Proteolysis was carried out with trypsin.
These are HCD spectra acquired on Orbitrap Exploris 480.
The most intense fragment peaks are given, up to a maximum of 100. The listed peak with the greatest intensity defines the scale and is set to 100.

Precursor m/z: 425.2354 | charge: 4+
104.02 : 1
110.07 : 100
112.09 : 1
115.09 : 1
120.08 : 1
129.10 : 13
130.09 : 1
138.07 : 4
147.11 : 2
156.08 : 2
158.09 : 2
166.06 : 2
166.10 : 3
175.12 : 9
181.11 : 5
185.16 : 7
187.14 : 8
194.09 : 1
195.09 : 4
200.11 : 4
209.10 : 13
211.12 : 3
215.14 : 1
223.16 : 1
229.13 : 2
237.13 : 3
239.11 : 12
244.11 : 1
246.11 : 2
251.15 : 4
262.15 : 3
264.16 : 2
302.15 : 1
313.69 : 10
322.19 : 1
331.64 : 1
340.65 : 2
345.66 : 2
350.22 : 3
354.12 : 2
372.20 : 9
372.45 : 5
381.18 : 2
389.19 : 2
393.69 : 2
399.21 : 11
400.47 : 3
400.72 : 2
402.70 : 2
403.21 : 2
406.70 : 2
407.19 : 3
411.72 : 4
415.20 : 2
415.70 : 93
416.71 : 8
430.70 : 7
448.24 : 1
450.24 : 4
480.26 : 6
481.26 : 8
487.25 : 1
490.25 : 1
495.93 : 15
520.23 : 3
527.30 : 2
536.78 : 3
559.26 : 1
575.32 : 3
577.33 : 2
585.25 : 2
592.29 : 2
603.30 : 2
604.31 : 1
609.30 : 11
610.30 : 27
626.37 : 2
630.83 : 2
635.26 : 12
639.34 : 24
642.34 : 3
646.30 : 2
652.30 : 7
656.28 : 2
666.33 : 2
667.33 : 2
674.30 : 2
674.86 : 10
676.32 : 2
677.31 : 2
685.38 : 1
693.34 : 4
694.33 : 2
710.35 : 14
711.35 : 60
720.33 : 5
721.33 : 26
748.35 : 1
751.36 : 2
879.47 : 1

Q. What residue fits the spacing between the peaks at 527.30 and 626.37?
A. The spacing comes out at 99.07. That corresponds to valine (V), residue mass 99.07.

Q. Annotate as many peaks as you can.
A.
ion	m/z
y1 +R	175.12
y2 +S	262.15
y3 +H	399.21
y3++	200.11
y4 +K	527.30
y4++	264.16
y5 +V	626.37
y5++	313.69
y8++ +PGD	448.24
y11++ +PER	639.34
y12++ +A	674.86
y12+++	450.24
y13+++ +H	495.93
y13++++	372.20
y14++++ +L	400.47
b3 +VLH	350.22
b10++	536.78
y1-NH3	158.09
y11-NH3++	630.83
a2	185.16
internal LHA	322.19
internal PERP	480.26
internal PERPGD	652.30
imm(H)	110.07
imm(R-NH3)	112.09
y13++++ isotope	372.45
y14++++ isotope	400.72

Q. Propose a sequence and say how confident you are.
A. {"VLHAPERPGDVKHSR": "99%"}